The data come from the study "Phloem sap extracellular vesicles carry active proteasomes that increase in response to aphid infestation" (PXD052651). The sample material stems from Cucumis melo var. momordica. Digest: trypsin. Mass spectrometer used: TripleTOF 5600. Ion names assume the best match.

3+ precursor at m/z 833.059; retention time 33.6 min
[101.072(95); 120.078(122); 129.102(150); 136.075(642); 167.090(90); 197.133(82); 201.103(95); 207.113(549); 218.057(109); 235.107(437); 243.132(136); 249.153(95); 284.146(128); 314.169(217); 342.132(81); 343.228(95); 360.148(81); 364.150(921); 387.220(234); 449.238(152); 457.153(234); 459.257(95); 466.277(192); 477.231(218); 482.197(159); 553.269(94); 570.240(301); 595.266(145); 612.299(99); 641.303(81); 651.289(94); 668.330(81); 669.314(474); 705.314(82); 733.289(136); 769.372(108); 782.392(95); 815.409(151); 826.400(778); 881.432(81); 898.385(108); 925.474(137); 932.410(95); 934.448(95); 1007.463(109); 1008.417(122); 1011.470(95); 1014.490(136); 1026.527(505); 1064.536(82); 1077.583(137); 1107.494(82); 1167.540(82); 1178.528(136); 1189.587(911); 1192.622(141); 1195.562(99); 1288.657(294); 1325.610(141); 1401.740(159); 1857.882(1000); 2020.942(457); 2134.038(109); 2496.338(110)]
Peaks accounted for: y3 = 466.277 | y5 = 668.330 | y6 = 769.372 | y7 = 826.400 | y8 = 925.474 | y9 = 1026.527 | y10 = 1189.587 | y11 = 1288.657 | y12 = 1401.740 | y16 = 1857.882 | y17 = 2020.942 | y18 = 2134.038 | y20++ = 1167.540 | b2 = 235.107 | b3 = 364.150 | b4 = 477.231 | y1-H2O = 129.102 | a2 = 207.113 | a4 = 449.238 | internal EL = 243.132 | internal AEL = 314.169 | internal PDE = 342.132 | internal PDED = 457.153 | internal PDEDL = 570.240 | immonium Y = 136.075
Proposed peptides:
1) YAELYPDEDLVYTVGTSDYRK | 99%
Modifications: none; Organism: Cucumis melo; Neutral mass: 2496.155 Da; Stretches of unproven order: P6-D9, S17-D18, Y19-K21